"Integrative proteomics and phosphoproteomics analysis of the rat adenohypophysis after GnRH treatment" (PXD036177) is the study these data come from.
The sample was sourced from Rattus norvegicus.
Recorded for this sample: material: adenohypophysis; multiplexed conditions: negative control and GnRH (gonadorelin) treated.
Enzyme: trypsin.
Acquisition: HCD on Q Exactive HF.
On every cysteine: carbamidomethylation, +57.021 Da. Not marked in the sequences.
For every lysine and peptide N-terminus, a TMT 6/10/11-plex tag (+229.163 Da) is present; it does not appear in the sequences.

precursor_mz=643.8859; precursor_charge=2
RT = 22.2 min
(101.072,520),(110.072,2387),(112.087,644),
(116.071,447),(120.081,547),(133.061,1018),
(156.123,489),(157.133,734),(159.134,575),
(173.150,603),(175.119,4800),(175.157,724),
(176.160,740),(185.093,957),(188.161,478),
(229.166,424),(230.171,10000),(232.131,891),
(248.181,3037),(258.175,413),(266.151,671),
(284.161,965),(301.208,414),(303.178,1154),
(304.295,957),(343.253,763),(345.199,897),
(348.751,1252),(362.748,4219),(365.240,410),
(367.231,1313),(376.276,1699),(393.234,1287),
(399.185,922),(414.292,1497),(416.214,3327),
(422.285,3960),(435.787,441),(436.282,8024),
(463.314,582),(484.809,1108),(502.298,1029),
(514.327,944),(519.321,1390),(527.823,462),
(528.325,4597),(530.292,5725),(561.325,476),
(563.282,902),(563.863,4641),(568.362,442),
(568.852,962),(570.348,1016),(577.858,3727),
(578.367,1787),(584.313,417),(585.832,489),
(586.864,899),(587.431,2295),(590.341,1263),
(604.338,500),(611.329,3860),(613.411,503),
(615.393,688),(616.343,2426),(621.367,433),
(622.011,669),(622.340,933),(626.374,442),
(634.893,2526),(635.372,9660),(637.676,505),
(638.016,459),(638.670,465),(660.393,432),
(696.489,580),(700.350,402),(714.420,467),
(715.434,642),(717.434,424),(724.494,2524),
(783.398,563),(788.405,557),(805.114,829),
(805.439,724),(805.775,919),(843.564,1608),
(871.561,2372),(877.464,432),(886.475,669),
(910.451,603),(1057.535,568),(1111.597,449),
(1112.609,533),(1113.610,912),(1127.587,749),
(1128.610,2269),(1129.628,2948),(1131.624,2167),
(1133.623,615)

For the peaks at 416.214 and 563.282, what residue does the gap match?
The interval measures 147.068 and matches phenylalanine (F), residue mass 147.068.

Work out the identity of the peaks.
- y1, 133.061
- y2, 232.131
- y4, 416.214
- y5, 563.282
- y6, 700.350
- b1, 587.431
- b2, 724.494
- b3, 871.561
- b4 2+, 484.809
- b5 2+, 528.325
- b6 2+, 577.858
- y4-NH3, 399.185
- b5-H2O 2+, 519.321
- b6-H2O 2+, 568.852
- a2, 696.489
- a3, 843.564
- p-NH3 2+, 635.372
- int. PSV-H2O, 266.151
- int. PSV, 284.161
- immonium H, 110.072
- immonium F, 120.081
- whole tag, 230.171

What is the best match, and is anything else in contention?
* KHFPSVN (98%)

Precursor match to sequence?
Error in ppm: +1.9 (calculated m/z 643.8847).

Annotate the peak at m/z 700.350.
m/z 700.350, ion y6, the last 6 residues (HFPSVN), charge 1+.